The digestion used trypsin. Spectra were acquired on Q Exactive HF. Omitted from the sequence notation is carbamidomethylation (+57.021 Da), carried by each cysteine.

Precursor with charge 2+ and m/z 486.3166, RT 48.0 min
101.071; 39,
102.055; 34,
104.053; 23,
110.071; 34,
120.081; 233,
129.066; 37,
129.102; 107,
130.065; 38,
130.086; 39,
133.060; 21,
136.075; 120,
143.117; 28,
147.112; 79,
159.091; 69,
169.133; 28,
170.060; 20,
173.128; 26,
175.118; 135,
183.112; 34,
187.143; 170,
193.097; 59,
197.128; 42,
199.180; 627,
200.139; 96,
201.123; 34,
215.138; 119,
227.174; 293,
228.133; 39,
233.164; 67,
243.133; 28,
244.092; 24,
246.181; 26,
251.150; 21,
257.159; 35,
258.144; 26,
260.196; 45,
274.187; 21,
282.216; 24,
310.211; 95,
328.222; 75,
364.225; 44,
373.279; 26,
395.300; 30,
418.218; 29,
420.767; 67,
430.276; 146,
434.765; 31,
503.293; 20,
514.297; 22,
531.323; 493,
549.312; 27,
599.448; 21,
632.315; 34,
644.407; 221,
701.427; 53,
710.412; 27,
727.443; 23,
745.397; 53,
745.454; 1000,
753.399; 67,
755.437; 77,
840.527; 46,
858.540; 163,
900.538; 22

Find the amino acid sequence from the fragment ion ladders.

For precursor m/z 486.3166 and charge 2+: neutral mass 970.619 Da.

y ions: C-terminus first, starting mass water plus a proton (19.018):
y1 175.118: +156.100 = R
y2 274.187: +99.069 = V
y? 430.276: +156.089 = a gap that may be R, or G + V (this step gives no order)
y? 531.323: +101.047 = T
y? 644.407: +113.084 = L/I
y? 745.454: +101.047 = T
y? 858.540: +113.086 = L/I
What remains between the final y ion and the whole peptide (MH+)? 113.09 = L/I

b ladder, read from the N-terminal end, beginning with a proton (1.007):
b2 227.174: +226.167 = perhaps L/I + L/I
b3 328.222: +101.048 = T

Partial sequence: LLTLT[gap 156.089]VR. L is written for L/I.

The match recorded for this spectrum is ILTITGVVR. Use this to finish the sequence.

- GV: calculated 156.090, observed 156.089
The whole peptide comes to 970.618 Da, against 970.619 measured.

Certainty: 99%
Ions assigned: 175.118 y1+, 187.143 internal LT-CO, 197.128 internal LT-H2O, 199.180 a2+, 215.138 internal LT, 227.174 b2+, 257.159 y2-NH3+, 258.144 internal TGV, 274.187 y2+, 310.211 b3-H2O+, 328.222 b3+, 364.225 y7-H2O++, 420.767 y8-H2O++, 430.276 y4+, 514.297 y5-NH3+, 531.323 y5+, 644.407 y6+, 727.443 y7-H2O+, 745.454 y7+, 840.527 y8-H2O+, 858.540 y8+